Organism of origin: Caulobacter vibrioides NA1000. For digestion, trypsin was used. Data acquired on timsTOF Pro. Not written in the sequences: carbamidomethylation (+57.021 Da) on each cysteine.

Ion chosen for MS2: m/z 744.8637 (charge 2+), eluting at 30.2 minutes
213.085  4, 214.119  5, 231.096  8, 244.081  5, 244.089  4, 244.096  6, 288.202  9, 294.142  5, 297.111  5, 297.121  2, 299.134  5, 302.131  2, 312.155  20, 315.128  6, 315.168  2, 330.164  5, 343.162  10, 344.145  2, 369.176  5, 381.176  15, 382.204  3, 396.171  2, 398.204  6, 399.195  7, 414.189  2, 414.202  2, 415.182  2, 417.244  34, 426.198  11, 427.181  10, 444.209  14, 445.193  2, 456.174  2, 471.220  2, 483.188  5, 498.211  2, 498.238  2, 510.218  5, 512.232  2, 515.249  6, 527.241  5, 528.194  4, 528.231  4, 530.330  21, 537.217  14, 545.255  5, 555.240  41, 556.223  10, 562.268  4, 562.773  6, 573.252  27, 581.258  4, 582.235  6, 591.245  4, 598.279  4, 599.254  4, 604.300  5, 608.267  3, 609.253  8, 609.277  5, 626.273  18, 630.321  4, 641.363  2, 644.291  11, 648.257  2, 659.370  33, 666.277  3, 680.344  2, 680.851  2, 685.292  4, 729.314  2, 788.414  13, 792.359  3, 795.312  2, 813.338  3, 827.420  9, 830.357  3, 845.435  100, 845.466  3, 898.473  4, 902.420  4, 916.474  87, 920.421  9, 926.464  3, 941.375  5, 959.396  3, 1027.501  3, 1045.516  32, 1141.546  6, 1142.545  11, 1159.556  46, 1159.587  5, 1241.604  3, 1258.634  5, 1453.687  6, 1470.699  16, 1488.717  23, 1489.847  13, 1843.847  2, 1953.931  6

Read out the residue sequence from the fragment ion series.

The precursor's neutral mass is 1487.713 Da, given m/z 744.8637 and charge 2+.

The y series is read from the C-terminus and starts from water plus a proton (19.018):
y2 288.202: +269.184 = a mass that would fit L/I + R
y3 417.244: +129.042 = E
y4 530.330: +113.086 = L/I
y5 659.370: +129.040 = E
y6 788.414: +129.044 = E
y7 845.435: +57.021 = G
y8 916.474: +71.039 = A
y9 1045.516: +129.042 = E
y10 1159.556: +114.040 = N
y11 1258.634: +99.078 = V
How far from the last y ion to MH+? 230.09 = a mass that would fit E + T

b ions: N-terminus first, starting mass one proton (1.007):
b2 231.096: +230.089 = a mass that would fit E + T
b3 330.164: +99.068 = V
b4 444.209: +114.045 = N
b5 573.252: +129.043 = E
b6 644.291: +71.039 = A
b? 830.357: +186.066 = a mass that would fit W, or A + D, or E + G
b? 959.396: +129.039 = E

From these steps alone: {230.089}VNEAGEELE{269.184}. L = Leu or Ile.

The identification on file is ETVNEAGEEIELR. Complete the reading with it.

- ET: calculated 230.090, observed 230.089
- LR: calculated 269.185, observed 269.184
Peptide mass: 1487.710 Da (calculated).

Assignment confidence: near certain, 99%
Fragment assignments: y7 (845.435), y8 (916.474), y10 (1159.556), b5-18 (555.240), y3 (417.244), y5 (659.370), y9 (1045.516), b5 (573.252), precursor (1488.717), y4 (530.330), b3-18 (312.155), b6-18 (626.273), b4 (444.209), y6 (788.414), b4-18 (426.198), y10-17 (1142.545), b6 (644.291), b5-17 (556.223), b4-17 (427.181), internal VNE (343.162), y2 (288.202), y7-18 (827.420), b2 (231.096), internal NEA (315.128), y10-18 (1141.546), internal VN (214.119), y11 (1258.634), b3 (330.164), a5 (545.255), b9-18 (941.375), b2-18 (213.085), y8-18 (898.473), y11-17 (1241.604), b9 (959.396), b8 (830.357), y9-18 (1027.501), y5-18 (641.363), internal TVN (315.168), internal NEA-18 (297.121), y12^2 isotope (680.851), y12^2 (680.344)